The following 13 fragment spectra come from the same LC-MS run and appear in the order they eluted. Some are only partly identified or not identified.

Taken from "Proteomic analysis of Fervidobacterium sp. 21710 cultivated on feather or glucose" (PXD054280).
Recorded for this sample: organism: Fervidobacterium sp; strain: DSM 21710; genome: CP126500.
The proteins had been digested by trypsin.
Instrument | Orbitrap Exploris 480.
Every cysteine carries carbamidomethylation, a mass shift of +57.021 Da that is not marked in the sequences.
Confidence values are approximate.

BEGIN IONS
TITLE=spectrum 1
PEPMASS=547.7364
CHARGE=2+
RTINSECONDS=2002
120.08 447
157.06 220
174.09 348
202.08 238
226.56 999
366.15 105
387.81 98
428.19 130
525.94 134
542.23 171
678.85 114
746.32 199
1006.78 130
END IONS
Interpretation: NSFGFGGHNAS (fairly high)
Modified residues: none
Monoisotopic mass: 1093.4577 Da
Observed mass: 1093.458 Da
Labelled peaks:
- F immonium, 120.08
- a2, 174.09
- b2, 202.08
- int. GGHN, 366.15
- y4, 428.19
- y6, 542.23
- y8, 746.32

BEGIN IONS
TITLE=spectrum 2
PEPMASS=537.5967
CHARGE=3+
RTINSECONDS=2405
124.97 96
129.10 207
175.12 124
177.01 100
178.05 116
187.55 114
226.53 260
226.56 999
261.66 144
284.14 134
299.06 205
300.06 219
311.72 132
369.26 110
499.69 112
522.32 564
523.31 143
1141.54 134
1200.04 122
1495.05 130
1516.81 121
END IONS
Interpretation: VSPWM[Oxidation]EGGQTPLHR (low)
Observed mass: 1609.768 Da
Labelled peaks:
- y1, 175.12
- y4++, 261.66
- y4, 522.32
- y10, 1141.54

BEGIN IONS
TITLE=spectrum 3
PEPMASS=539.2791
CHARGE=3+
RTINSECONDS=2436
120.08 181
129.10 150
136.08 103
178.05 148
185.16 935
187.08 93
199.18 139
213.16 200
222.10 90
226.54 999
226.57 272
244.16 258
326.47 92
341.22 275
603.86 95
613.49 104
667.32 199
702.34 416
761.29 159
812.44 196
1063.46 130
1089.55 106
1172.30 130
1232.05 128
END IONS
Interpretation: LVANENYWREPPK (fairly high)
Modified residues: none
Monoisotopic mass: 1614.8154 Da
Observed mass: 1614.815 Da
Labelled peaks:
- y1-H2O, 129.10
- Y immonium, 136.08
- a2, 185.16
- b2, 213.16
- y2, 244.16
- y3, 341.22
- y11++, 702.34
- y6, 812.44
- y8, 1089.55

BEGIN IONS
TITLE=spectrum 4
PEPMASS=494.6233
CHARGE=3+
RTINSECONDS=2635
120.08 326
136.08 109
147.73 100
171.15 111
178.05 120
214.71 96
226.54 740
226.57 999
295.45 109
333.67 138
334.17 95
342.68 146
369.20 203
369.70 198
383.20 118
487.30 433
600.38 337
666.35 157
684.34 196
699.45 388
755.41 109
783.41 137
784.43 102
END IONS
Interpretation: GRGTPNTVVLGAIAR (fairly high)
Modified residues: none
Monoisotopic mass: 1480.8474 Da
Source protein: Pyruvate synthase (ENT72_08200, A0A172T5A5)
Residues: 132-146
Observed mass: 1480.848 Da
Labelled peaks:
- b7-H2O++, 333.67
- b7-NH3++, 334.17
- b7++, 342.68
- b8-H2O++, 383.20
- y5, 487.30
- y6, 600.38
- b7, 684.34
- y7, 699.45
- a8, 755.41
- b8, 783.41

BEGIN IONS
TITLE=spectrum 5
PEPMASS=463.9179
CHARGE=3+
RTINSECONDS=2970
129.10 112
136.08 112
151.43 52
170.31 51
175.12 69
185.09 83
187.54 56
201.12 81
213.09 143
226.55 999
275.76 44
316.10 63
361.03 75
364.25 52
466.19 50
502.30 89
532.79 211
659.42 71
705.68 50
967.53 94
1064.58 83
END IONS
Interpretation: PDIPSSYKDVIR (fairly high)
Modified residues: none
Monoisotopic mass: 1388.7300 Da
Observed mass: 1388.732 Da
Labelled peaks:
- Y immonium, 136.08
- y1, 175.12
- a2, 185.09
- b2, 213.09
- y4, 502.30
- y9++, 532.79
- y8, 967.53
- y9, 1064.58

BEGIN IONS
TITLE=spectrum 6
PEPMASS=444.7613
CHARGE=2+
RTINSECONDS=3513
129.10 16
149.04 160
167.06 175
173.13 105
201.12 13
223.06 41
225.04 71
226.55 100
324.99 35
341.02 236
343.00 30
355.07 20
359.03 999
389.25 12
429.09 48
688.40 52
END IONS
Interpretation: TVDAINKK (very low)
Observed mass: 887.508 Da
Labelled peaks:
- y1-H2O, 129.10
- a2, 173.13
- b2, 201.12
- y3, 389.25
- y6, 688.40

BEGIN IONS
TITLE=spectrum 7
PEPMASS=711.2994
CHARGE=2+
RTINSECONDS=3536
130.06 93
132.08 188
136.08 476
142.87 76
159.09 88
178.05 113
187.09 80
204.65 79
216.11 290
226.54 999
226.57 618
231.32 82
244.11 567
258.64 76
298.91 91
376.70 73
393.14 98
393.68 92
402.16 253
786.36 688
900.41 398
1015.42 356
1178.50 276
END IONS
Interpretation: GWYDNPMRPGND (fairly high)
Modified residues: none
Monoisotopic mass: 1420.5830 Da
Observed mass: 1420.584 Da
Labelled peaks:
- Y immonium, 136.08
- W immonium, 159.09
- a2, 216.11
- b2, 244.11
- int. YDN, 393.14
- y7++, 393.68
- y4, 402.16
- y7, 786.36
- y8, 900.41
- y9, 1015.42
- y10, 1178.50

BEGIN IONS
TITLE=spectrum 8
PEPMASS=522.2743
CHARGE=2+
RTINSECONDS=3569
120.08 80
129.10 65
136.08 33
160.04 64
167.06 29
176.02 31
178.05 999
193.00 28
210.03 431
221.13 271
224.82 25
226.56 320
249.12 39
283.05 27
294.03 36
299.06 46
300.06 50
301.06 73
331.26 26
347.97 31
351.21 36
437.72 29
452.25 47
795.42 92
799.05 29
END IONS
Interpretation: TFETLTGFK (medium)
Observed mass: 1042.534 Da
Labelled peaks:
- F immonium, 120.08
- y1-H2O, 129.10
- a2, 221.13
- b2, 249.12
- y3, 351.21
- y4, 452.25
- y7, 795.42

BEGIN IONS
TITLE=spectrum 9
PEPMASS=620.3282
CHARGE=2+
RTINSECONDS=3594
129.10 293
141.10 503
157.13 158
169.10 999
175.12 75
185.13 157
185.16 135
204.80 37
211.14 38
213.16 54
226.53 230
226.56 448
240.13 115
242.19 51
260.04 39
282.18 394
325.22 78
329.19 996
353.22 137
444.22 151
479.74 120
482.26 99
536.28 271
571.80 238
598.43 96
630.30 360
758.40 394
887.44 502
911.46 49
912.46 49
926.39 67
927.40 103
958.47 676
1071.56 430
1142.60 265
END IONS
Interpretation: PALAEKWDGPR (high)
Modified residues: none
Monoisotopic mass: 1238.6408 Da
Observed mass: 1238.642 Da
Labelled peaks:
- a2, 141.10
- int. AL-CO, 157.13
- b2, 169.10
- y1, 175.12
- int. AL, 185.13
- b3, 282.18
- a4, 325.22
- y3, 329.19
- b4, 353.22
- y4, 444.22
- y8++, 479.74
- b5, 482.26
- y9++, 536.28
- y10++, 571.80
- y5, 630.30
- y6, 758.40
- y7, 887.44
- b8, 911.46
- b8 iso1, 912.46
- y8, 958.47
- y9, 1071.56
- y10, 1142.60

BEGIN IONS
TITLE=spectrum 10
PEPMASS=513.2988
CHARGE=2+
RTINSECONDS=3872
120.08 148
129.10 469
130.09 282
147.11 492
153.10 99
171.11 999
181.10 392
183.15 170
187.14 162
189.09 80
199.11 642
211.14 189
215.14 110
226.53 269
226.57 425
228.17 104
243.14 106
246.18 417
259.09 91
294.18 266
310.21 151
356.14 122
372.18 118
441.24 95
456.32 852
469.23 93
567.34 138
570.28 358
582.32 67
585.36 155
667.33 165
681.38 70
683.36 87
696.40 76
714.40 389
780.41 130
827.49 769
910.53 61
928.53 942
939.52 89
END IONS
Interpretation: PTLEEPIVK (high)
Modified residues: none
Monoisotopic mass: 1024.5805 Da
Observed mass: 1024.583 Da
Labelled peaks:
- y1-H2O, 129.10
- y1-NH3, 130.09
- y1, 147.11
- a2, 171.11
- b2-H2O, 181.10
- int. PI-CO, 183.15
- int. TL-CO, 187.14
- b2, 199.11
- int. PI, 211.14
- int. TL, 215.14
- y2-H2O, 228.17
- int. LE, 243.14
- y2, 246.18
- int. EE, 259.09
- b3-H2O, 294.18
- int. PIV, 310.21
- int. EEP, 356.14
- int. LEE, 372.18
- b4, 441.24
- y4, 456.32
- int. LEEP, 469.23
- y5-H2O, 567.34
- b5, 570.28
- y5, 585.36
- b6, 667.33
- y6-H2O, 696.40
- y6, 714.40
- b7, 780.41
- y7, 827.49
- y8-H2O, 910.53
- y8, 928.53

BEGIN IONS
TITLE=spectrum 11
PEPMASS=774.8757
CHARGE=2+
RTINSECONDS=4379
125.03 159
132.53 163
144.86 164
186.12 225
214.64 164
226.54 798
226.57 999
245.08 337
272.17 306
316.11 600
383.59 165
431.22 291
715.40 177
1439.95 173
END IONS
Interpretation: DEALEEFVGKPVSE (fairly high)
Modified residues: none
Monoisotopic mass: 1547.7355 Da
Observed mass: 1547.737 Da
Labelled peaks:
- b2, 245.08
- b3, 316.11
- y4, 431.22
- y7, 715.40

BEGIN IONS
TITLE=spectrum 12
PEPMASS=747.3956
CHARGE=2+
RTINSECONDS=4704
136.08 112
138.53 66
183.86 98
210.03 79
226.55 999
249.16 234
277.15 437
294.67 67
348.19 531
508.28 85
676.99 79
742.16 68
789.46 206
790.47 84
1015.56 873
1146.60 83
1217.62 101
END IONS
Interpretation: LYAMPEGAPYILR (fairly high)
Modified residues: none
Monoisotopic mass: 1492.7748 Da
Observed mass: 1492.777 Da
Labelled peaks:
- Y immonium, 136.08
- a2, 249.16
- b2, 277.15
- b3, 348.19
- y9++, 508.28
- y7, 789.46
- y9, 1015.56
- y10, 1146.60
- y11, 1217.62

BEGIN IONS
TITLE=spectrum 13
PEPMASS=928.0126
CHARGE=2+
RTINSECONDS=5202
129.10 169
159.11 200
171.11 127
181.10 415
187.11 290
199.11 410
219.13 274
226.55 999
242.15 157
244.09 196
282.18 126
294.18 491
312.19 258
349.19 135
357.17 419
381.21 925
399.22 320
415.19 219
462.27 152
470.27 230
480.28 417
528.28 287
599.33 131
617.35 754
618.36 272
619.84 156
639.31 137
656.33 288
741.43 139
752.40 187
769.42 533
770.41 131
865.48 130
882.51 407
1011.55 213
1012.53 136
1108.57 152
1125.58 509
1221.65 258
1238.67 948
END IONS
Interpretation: GNKDIQIIENIPTLSVT (high)
Modified residues: none
Monoisotopic mass: 1854.0098 Da
Observed mass: 1854.011 Da
Labelled peaks:
- int. SV-CO, 159.11
- int. PT-CO, 171.11
- int. PT-H2O, 181.10
- int. SV, 187.11
- int. PT, 199.11
- y2, 219.13
- int. IQ, 242.15
- int. EN, 244.09
- int. IPT-H2O, 294.18
- int. IPT, 312.19
- int. DIQ, 357.17
- int. PTLS, 399.22
- b4, 415.19
- b5, 528.28
- y6-H2O, 599.33
- y6, 617.35
- b11++, 619.84
- b6-NH3, 639.31
- b6, 656.33
- a7, 741.43
- b7-NH3, 752.40
- b7, 769.42
- b8-NH3, 865.48
- b8, 882.51
- b9, 1011.55
- b10-NH3, 1108.57
- b10, 1125.58
- b11-NH3, 1221.65
- b11, 1238.67